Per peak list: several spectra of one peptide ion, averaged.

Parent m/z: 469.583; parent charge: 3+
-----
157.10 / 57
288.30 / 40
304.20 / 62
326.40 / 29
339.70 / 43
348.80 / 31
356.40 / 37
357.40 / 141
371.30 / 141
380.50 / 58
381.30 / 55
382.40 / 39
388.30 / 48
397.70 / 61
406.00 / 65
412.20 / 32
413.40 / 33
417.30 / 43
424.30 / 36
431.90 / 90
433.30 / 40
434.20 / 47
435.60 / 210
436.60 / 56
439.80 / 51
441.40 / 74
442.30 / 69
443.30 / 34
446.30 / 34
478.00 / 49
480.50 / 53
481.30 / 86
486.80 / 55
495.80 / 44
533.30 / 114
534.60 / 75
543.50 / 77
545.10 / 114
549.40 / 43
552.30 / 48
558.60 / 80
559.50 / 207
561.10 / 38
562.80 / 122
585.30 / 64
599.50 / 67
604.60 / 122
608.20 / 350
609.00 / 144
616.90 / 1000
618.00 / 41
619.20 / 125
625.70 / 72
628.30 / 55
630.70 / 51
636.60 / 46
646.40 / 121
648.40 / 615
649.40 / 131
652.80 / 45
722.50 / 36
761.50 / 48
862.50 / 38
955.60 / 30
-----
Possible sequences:
1. GVM[Oxidation]LQTLDSLWK 99%
Modifications: oxidation on M3
Formula: C63H103N15O19S
Theoretical neutral mass: 1405.7275 Da
Share of listed intensity explained: 45%
Bonds covered: 8 of 11
Protein: Protein translocase subunit SecA (secA, P10408)
Residues: 765-776
Protein's organism: Escherichia coli
Order not shown by the fragments: G1-V2, L10-K12
Assignments:
-----
157.10 / 57 b2
288.30 / 40 ?
304.20 / 62 b3
326.40 / 29 ?
339.70 / 43 ?
348.80 / 31 ?
356.40 / 37 ?
357.40 / 141 ?
371.30 / 141 b7-H2O^2
380.50 / 58 ?
381.30 / 55 ?
382.40 / 39 ?
388.30 / 48 ?
397.70 / 61 ?
406.00 / 65 ?
412.20 / 32 ?
413.40 / 33 ?
417.30 / 43 b4
424.30 / 36 ?
431.90 / 90 y7^2
433.30 / 40 ?
434.20 / 47 ?
435.60 / 210 ?
436.60 / 56 ?
439.80 / 51 ?
441.40 / 74 ?
442.30 / 69 ?
443.30 / 34 ?
446.30 / 34 y3
478.00 / 49 ?
480.50 / 53 ?
481.30 / 86 b9^2
486.80 / 55 ?
495.80 / 44 y8^2
533.30 / 114 y4
534.60 / 75 ?
543.50 / 77 ?
545.10 / 114 b5
549.40 / 43 ?
552.30 / 48 y9^2
558.60 / 80 ?
559.50 / 207 ?
561.10 / 38 ?
562.80 / 122 ?
585.30 / 64 ?
599.50 / 67 ?
604.60 / 122 ?
608.20 / 350 ?
609.00 / 144 ?
616.90 / 1000 y10-H2O^2
618.00 / 41 ?
619.20 / 125 ?
625.70 / 72 ?
628.30 / 55 ?
630.70 / 51 ?
636.60 / 46 ?
646.40 / 121 b6
648.40 / 615 y5
649.40 / 131 y5 13C
652.80 / 45 ?
722.50 / 36 ?
761.50 / 48 y6
862.50 / 38 y7
955.60 / 30 ?
-----

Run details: Sample species: Escherichia coli. MS/MS fragmentation: CID. MS2 resolution: low (0.5 m/z tolerance).